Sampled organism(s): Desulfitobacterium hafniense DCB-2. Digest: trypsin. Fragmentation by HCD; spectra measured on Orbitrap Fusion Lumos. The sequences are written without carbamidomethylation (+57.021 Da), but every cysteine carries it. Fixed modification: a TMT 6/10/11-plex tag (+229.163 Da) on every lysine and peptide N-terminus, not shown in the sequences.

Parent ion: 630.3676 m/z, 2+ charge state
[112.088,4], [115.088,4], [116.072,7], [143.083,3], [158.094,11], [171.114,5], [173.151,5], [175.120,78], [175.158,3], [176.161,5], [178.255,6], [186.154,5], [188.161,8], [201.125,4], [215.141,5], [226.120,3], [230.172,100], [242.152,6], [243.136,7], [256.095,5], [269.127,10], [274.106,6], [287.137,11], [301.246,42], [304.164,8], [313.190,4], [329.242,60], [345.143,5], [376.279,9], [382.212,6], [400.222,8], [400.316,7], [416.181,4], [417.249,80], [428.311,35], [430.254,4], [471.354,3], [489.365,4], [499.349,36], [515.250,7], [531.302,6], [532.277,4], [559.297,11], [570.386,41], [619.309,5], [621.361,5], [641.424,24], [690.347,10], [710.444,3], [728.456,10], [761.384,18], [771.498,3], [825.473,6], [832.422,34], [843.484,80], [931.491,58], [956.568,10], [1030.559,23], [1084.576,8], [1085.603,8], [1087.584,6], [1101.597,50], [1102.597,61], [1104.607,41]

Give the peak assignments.
175.12 [y1 +R]; 304.16 [y2 +E]; 417.25 [y3 +L]; 532.28 [y4 +D]; 619.31 [y5 +S]; 690.35 [y6 +A]; 761.38 [y7 +A]; 832.42 [y8 +A]; 931.49 [y9 +V]; 329.24 [b1 +V]; 428.31 [b2 +V]; 499.35 [b3 +A]; 570.39 [b4 +A]; 641.42 [b5 +A]; 728.46 [b6 +S]; 843.48 [b7 +D]; 956.57 [b8 +L]; 1085.60 [b9 +E]; 158.09 [y1-17]; 287.14 [y2-17]; 400.22 [y3-17]; 515.25 [y4-17]; 710.44 [b6-18]; 825.47 [b7-18]; 301.25 [a1]; 400.32 [a2]; 471.35 [a3]; 621.36 [precursor-18^2+]; 115.09 [int AA-28]; 143.08 [int AA]; 171.11 [int VA]; 215.14 [int LE-28]; 242.15 [int VAA]; 243.14 [int LE]; 256.10 [int ASD-18]; 274.11 [int ASD]; 313.19 [int VAAA]; 345.14 [int AASD]; 112.09 [imm R-17]; 230.17 [intact tag]

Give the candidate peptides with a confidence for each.
VVAAASDLER
Confidence in the match: 99%

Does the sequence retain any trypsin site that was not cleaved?
Missed sites: 0.

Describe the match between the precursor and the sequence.
Taking 630.3615 as the calculated m/z, the error equals +9.7 ppm.